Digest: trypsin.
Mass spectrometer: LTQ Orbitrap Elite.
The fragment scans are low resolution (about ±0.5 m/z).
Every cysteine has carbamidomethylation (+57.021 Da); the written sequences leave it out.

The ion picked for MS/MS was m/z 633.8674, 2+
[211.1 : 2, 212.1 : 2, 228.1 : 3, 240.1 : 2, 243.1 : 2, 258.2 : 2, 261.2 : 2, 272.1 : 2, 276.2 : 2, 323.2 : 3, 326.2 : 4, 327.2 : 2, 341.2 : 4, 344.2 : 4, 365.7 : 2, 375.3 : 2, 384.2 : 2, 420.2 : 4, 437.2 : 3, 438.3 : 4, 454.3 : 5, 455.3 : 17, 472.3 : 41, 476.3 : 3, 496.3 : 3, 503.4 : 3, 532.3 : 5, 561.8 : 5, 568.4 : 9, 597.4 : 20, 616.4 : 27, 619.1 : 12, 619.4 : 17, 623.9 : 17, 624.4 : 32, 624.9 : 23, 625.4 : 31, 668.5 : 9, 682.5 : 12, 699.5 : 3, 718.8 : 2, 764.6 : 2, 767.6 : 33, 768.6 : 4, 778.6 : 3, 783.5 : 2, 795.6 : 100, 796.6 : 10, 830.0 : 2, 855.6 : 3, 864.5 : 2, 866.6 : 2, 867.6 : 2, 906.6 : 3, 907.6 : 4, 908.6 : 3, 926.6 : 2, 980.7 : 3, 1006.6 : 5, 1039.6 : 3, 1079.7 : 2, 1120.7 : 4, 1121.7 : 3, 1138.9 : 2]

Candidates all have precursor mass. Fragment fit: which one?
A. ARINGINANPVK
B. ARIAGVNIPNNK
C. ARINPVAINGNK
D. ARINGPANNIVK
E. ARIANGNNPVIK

ARIAGVNIPNNK (B).

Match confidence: 99%
Marked peaks: {"228.1": "b2", "261.2": "y2", "375.3": "y3", "454.3": "y4-H2O", "455.3": "y4-NH3", "472.3": "y4", "568.4": "b6", "624.4": "p-H2O^2+", "682.5": "b7", "699.5": "y6", "767.6": "a8", "778.6": "b8-NH3", "795.6": "b8", "796.6": "b8 iso1", "855.6": "y8", "926.6": "y9", "1006.6": "b10", "1039.6": "y10", "1120.7": "b11", "1121.7": "b11 iso1"}